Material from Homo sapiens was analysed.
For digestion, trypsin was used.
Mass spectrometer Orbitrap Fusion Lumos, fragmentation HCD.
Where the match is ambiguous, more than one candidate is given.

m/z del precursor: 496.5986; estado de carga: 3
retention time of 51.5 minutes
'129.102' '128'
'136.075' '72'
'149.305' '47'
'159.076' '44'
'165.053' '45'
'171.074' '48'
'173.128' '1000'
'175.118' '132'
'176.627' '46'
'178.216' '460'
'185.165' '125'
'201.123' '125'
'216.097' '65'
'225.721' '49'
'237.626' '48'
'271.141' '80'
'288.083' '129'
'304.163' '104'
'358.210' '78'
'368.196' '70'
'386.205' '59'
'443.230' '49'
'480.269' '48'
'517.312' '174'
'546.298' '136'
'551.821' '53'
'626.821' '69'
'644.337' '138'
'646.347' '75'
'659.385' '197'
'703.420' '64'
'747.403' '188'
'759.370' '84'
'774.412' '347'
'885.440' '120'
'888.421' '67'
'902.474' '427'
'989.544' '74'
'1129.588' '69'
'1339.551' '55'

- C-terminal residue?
  Residue: arginine (R).

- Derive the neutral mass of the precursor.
  Evaluating 3 × (m/z − 1.00728) gives 1486.774 Da.

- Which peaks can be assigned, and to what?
  y(1) (175.12) | y(2) (304.16) | y(3) (546.30) | y(4) (659.39) | y(5) (774.41) | y(6) (902.47) | y(9) (1129.59) | y(11)++ (644.34) | b(2) (201.12) | y(6)-NH3 (885.44) | y(6)-NH3++ (443.23) | a(2) (173.13) | internal GT (159.08) | internal GTG (216.10)

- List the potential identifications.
  SIGTGGIQDLK[GG]ER - near certain, 99%

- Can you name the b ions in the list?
  b2.

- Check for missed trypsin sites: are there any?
  No missed sites.

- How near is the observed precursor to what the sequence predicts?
  The computed m/z is 496.5986; the error is therefore 0.0 ppm.

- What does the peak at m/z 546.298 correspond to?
  Identity of m/z 546.298: y(3) - the last 3 residues (KER), charge 1+.